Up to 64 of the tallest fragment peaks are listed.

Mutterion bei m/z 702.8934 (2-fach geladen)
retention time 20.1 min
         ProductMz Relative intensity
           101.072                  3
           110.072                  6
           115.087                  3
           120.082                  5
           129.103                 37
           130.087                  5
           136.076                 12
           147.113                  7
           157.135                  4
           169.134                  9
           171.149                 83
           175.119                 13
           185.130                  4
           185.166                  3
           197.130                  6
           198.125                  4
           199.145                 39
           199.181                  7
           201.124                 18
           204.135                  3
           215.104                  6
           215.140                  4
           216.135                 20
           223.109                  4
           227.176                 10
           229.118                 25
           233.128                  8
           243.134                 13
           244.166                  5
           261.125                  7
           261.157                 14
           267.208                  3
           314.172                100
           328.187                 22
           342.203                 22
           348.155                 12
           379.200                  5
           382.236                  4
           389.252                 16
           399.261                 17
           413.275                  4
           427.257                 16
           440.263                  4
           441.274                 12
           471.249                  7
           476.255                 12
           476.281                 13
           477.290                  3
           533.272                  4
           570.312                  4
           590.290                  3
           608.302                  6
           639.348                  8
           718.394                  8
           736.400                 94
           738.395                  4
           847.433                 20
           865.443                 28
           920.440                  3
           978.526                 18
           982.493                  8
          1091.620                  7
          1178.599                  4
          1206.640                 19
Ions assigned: 129.10 [y1-H2O], 130.09 [y1-NH3], 136.08 [imm Y], 147.11 [y1], 171.15 [a2], 198.13 [SK-H2O internal], 199.15 [b2], 199.18 [LL-CO internal], 201.12 [DL-CO internal], 204.14 [y2], 215.10 [VD internal], 215.14 [LE-CO internal], 216.14 [SK internal], 227.18 [LL internal], 229.12 [DL internal], 233.13 [PY-CO internal], 243.13 [LE internal], 261.13 [PY internal], 261.16 [y3], 314.17 [b3], 328.19 [VDL internal], 342.20 [DLL internal], 348.16 [PYS internal], 379.20 [YSK internal], 389.25 [y4], 399.26 [a4], 427.26 [b4], 441.27 [VDLL internal], 471.25 [DLLE internal], 476.26 [PYSK internal], 476.28 [y5], 533.27 [PYSKG internal], 639.35 [y6], 718.39 [y7-H2O], 736.40 [y7], 847.43 [y8-H2O], 865.44 [y8], 978.53 [y9], 1091.62 [y10], 1206.64 [y11]
What it could be:
* VVDLLEPYSKGGK	0.99
Modifications: none
Molecular formula: C64H105N15O20
Calculated monoisotopic mass: 1403.7660 Da
Precursor mass error: +4.4 ppm
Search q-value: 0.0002
Source protein: ATP synthase subunit beta (atpD, A0A0K2G7Z8)
Organism: Nitrospira moscoviensis
Measured neutral mass: 1403.772 Da
Order taken from the database: none

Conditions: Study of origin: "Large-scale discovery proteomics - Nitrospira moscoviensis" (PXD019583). In terms of species, the sample is from Nitrospira moscoviensis. Conditions of this sample: strain: M-1; genome: NZ_CP011801.1; material: cells; medium: NOB mineral salts medium with nitrite; setting: membrane bioreactor, steady state; extract: membrane protein fraction (DDM solubilised). Protease used: trypsin. These spectra were measured on Q Exactive.